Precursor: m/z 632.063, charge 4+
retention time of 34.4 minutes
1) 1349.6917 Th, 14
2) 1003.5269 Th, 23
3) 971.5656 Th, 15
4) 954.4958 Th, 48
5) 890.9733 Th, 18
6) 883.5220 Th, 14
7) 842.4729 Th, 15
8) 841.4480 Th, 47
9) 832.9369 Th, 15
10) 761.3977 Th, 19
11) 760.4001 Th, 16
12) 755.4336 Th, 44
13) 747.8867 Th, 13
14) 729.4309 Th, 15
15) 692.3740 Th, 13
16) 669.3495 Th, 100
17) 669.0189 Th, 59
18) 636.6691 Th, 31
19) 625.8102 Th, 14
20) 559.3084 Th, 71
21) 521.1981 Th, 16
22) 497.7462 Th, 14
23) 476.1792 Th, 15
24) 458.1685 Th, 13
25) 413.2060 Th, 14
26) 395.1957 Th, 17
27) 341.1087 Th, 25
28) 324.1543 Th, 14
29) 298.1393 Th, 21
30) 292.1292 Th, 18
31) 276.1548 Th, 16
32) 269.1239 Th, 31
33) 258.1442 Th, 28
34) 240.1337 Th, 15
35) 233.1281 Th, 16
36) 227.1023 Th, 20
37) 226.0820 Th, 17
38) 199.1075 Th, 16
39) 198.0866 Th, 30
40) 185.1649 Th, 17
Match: GNADYPPEAVQSFHEKPVPSVEK
Reliability: highly likely, 90%
PTMs: none
Formula: C113H169N29O37
Cleavages seen: 8 of 22
Protein: Death-associated protein 1 (LOC103518836, A0A1S3DJB6)
Position in protein: 63-85
Protein's organism: Diaphorina citri
Assignments: internal-PE-CO at 199.1075; b3-NH3+ at 226.0820; internal-PE at 227.1023; y2-H2O+ at 258.1442; y2+ at 276.1548; internal-PEA at 298.1393; internal-PPE at 324.1543; b4-NH3+ at 341.1087; internal-PSVE at 413.2060; b5+ at 521.1981; y5+ at 559.3084; y17+++ at 636.6691; y18+++ at 669.0189; y18+++ isotope at 669.3495; y12++ at 692.3740; y13-NH3++ at 747.8867; y7+ at 755.4336; y15-NH3++ at 832.9369; y15++ at 841.4480; y8+ at 883.5220; y17++ at 954.4958

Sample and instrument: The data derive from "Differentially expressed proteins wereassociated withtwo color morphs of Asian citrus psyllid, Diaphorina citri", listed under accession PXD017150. The sample under study is from Diaphorina citri. Peptides were generated by digestion with trypsin. Instrument for these spectra: Q Exactive.